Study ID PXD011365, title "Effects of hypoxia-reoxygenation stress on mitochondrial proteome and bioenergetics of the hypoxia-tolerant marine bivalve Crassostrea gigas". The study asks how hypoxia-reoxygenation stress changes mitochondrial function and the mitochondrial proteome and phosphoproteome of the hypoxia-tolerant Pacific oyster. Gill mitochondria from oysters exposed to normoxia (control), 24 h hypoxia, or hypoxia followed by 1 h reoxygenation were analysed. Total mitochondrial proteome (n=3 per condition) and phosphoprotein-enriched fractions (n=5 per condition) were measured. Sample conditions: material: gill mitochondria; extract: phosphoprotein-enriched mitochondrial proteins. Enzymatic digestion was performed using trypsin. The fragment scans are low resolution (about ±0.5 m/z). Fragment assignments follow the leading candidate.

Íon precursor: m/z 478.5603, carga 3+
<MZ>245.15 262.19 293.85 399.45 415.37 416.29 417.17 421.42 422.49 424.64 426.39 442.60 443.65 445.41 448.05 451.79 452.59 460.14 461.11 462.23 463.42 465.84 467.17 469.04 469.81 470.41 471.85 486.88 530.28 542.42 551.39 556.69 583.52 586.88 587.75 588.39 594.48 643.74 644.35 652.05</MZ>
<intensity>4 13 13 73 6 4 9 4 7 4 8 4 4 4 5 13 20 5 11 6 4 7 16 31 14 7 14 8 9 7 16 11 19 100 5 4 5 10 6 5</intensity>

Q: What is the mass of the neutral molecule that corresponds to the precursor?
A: In daltons, 1432.659, from (m/z − 1.00728) × 3.

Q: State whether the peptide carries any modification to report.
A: The answer is no.

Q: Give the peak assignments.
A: 262.19 [b2] | 293.85 [y5^2] | 486.88 [y8^2] | 551.39 [y9^2] | 586.88 [y10^2] | 643.74 [y11^2]

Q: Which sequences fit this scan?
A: FNAEEKEPDQAR (confidence 0.99)

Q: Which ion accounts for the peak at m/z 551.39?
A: mz=551.39; ion=y9^2; description=the last 9 residues (EEKEPDQAR), charge 2+

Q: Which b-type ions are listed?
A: b2.

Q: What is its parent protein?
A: Small ribosomal subunit protein mS23 (CGI_10003034, K1PSU9), residues 46 to 57 (shared; other genes: 2).